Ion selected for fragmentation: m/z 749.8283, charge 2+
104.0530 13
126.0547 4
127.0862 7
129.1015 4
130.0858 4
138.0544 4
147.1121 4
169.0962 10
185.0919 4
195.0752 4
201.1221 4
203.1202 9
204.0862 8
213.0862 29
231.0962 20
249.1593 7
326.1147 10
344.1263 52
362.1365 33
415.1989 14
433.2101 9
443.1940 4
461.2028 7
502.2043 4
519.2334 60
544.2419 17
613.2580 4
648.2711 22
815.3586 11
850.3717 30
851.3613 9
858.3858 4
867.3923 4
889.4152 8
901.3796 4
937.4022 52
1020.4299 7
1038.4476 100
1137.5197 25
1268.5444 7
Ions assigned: 519.23: y4, 648.27: y5, 850.37: y7, 937.40: y8, 1038.45: y9, 1137.52: y10, 1268.54: y11, 231.10: b2, 362.14: b3, 461.20: b4, 502.20: y4-17, 1020.43: y9-18, 213.09: b2-18, 344.13: b3-18, 443.19: b4-18, 544.24: b5-18, 433.21: a4, 185.09: int. PS, 201.12: int. VT, 104.05: immonium M
Likeliest peptide: ETMVTSTTEPSRC(+57.02) (prob. 0.99)
Mods: carbamidomethylation on C13; Formula: C58H99N17O25S2; Explained intensity: 79%; Bonds covered: 7 of 12; Observed mass: 1497.642 Da; Stretches of unproven order: E1-T2, P10-C13

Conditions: Organism: Homo sapiens. Which fragmentation method? HCD.